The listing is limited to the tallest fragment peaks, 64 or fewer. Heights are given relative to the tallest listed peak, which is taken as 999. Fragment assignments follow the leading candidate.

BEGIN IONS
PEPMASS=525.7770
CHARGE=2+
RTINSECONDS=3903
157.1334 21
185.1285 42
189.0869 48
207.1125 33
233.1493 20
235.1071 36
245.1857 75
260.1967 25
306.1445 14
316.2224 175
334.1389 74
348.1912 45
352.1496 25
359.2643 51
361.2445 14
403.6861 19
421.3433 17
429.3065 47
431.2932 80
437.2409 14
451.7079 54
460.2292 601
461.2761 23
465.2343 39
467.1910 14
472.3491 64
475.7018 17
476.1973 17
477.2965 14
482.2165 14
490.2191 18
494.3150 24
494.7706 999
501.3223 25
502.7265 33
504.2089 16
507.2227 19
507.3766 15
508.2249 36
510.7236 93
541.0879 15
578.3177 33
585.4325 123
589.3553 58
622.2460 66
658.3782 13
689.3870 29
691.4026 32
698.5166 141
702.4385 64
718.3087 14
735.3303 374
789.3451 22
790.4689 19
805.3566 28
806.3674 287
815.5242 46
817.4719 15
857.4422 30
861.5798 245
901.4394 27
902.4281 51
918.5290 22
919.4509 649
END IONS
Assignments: 245.1857 [y2 +LI]; 316.2224 [y3 +A]; 429.3065 [y4 +I]; 658.3782 [y6 +ND]; 507.2227 [b4]; 622.2460 [b5 +D]; 735.3303 [b6 +I]; 806.3674 [b7 +A]; 919.4509 [b8 +L]; 718.3087 [b6-NH3]; 789.3451 [b7-NH3]; 901.4394 [b8-H2O]; 902.4281 [b8-NH3]
Call: TYQNDIALI (very high)
Mods: none
Calculated mass: 1049.5393 Da
Precursor error: +0.1 ppm
Source protein: Complement factor I (CFI, P05156)
Organism: Homo sapiens
Observed mass: 1049.539 Da

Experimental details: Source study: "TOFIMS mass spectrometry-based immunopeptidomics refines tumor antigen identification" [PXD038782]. The sample was obtained from Homo sapiens. HLA class I and II immunoaffinity purification (W6/32, Tü39, L243); peptides analysed in technical replicates on nanoElute-timsTOF Pro in PASEF mode with CID, or on Ultimate 3000-Orbitrap Fusion Lumos with CID/HCD, 90 min gradient. There was no protease digestion in this experiment. Peptide fragmentation: CID.